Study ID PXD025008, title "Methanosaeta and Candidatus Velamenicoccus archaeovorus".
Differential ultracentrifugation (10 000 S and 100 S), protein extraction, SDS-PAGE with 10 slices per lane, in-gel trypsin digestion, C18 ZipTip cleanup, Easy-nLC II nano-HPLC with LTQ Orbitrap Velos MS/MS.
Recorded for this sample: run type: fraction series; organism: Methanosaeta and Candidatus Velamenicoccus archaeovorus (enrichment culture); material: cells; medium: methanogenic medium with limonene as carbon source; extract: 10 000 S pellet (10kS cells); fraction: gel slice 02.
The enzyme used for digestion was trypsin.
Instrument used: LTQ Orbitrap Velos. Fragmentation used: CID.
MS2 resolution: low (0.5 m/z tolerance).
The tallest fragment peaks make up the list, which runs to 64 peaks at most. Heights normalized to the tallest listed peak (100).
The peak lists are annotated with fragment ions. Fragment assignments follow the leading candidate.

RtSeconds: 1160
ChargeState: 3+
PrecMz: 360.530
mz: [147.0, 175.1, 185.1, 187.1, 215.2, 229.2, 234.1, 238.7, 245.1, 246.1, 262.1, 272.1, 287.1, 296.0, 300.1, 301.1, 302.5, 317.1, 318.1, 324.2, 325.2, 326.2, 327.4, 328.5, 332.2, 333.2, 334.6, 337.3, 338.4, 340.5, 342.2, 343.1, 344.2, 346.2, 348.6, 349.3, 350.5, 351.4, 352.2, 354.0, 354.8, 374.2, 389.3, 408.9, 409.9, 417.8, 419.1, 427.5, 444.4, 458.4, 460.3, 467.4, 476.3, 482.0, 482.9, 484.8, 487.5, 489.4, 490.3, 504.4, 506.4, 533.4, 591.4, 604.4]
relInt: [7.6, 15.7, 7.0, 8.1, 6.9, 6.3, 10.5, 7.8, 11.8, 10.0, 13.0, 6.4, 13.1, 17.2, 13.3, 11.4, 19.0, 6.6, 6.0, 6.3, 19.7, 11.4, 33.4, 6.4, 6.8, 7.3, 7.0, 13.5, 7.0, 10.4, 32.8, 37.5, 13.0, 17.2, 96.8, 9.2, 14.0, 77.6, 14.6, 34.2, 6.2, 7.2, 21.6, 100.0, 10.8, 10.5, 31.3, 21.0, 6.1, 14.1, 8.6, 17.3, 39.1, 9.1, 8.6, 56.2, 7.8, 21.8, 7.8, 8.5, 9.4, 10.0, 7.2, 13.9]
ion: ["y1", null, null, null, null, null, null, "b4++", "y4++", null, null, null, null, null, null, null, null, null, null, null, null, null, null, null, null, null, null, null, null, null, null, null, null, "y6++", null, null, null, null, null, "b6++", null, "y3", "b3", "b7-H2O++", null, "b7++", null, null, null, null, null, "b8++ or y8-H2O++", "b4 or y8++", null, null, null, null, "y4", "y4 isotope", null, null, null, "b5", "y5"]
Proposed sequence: KFISDDQVK, 98%
Molecular formula: C48H78N12O16 | Intensity explained: 29% | Backbone bonds with an ion: 6 of 8 | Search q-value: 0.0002 | Observed mass: 1078.568 Da